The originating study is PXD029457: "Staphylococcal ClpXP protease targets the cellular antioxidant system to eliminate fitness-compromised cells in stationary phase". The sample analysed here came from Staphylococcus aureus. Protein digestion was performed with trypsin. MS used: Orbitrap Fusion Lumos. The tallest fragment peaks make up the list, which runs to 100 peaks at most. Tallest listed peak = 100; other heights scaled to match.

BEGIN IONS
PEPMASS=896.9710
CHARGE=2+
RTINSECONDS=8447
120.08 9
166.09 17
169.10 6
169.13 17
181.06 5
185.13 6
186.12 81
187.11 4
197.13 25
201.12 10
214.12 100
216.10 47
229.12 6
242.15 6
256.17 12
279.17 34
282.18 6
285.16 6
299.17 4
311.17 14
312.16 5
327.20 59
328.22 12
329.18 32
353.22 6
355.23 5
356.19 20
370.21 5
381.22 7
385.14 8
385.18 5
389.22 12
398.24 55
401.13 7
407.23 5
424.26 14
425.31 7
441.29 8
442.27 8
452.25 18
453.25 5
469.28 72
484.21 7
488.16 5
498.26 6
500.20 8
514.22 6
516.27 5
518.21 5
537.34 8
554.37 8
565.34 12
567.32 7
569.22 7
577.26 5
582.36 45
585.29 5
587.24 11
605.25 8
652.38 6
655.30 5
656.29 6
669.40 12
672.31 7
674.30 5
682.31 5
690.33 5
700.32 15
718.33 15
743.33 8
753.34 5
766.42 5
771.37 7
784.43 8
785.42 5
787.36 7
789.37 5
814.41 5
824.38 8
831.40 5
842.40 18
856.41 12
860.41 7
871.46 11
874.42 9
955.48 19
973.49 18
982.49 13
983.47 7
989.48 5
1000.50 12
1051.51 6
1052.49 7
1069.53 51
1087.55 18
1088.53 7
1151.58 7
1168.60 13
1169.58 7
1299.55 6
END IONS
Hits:
1. NVIAALSDSESVLSQLF (prob. 99%)
Modified residues: none
Monoisotopic mass: 1791.9254 Da
Explained intensity: 61%
Neutral mass: 1791.927 Da
Order taken from the database: N1-V2, S11-S14
Peak labels:
- y(1), 166.09
- y(2), 279.17
- y(3), 407.23
- b(2), 214.12
- b(3), 327.20
- b(4), 398.24
- b(5), 469.28
- b(6), 582.36
- b(7), 669.40
- b(8), 784.43
- b(9), 871.46
- b(10), 1000.50
- y(3)-H2O, 389.22
- b(4)-NH3, 381.22
- b(5)-NH3, 452.25
- b(6)-NH3, 565.34
- b(7)-NH3, 652.38
- b(8)-H2O, 766.42
- b(10)-H2O, 982.49
- b(10)-NH3, 983.47
- b(11)-H2O, 1069.53
- b(12)-H2O, 1168.60
- b(12)-NH3, 1169.58
- a(2), 186.12
- a(5), 441.29
- a(6), 554.37
- internal-SV-H2O, 169.10
- internal-IA, 185.13
- internal-SV, 187.11
- internal-LS, 201.12
- internal-SQ, 216.10
- internal-QL, 242.15
- internal-IAA, 256.17
- internal-LSQ-H2O, 311.17
- internal-LSQ, 329.18
- imm(F), 120.08